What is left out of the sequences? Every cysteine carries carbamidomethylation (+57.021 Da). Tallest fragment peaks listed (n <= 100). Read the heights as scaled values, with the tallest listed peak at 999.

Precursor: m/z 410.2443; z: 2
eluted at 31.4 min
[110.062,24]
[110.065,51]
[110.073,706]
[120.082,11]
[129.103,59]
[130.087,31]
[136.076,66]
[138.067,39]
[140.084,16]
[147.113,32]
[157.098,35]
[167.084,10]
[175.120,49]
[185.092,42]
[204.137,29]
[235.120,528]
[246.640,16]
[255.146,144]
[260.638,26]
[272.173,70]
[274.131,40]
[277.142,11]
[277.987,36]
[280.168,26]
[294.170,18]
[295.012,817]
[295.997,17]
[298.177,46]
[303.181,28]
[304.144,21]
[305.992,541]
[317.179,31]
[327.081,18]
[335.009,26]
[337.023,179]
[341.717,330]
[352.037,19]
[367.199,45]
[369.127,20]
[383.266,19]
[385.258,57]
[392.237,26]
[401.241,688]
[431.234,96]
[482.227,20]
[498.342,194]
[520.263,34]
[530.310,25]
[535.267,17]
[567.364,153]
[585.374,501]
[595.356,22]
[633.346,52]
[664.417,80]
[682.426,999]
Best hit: HPSLLPR, probability 0.45; alternatively HPSILPR, probability 0.45
Leucine and isoleucine cannot be told apart here.
Explained peaks under the best match: y6 682.426 | immonium H 110.073 | prec-H2O^2 401.241 | b2 235.120 | y5 585.374 | y6^2 341.717 | y4 498.342 | y5-H2O 567.364 | y2-NH3 255.146 | y6-H2O 664.417 | y2 272.173 | y3 385.258 | y1 175.120 | int. PSL 298.177 | int. PS 185.092 | int. PS-CO 157.098 | int. PSL-H2O 280.168 | b5-H2O 530.310 | b3-H2O 304.144 | int. PS-H2O 167.084

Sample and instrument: Species: Homo sapiens. Tandem mass spectra were obtained by HCD.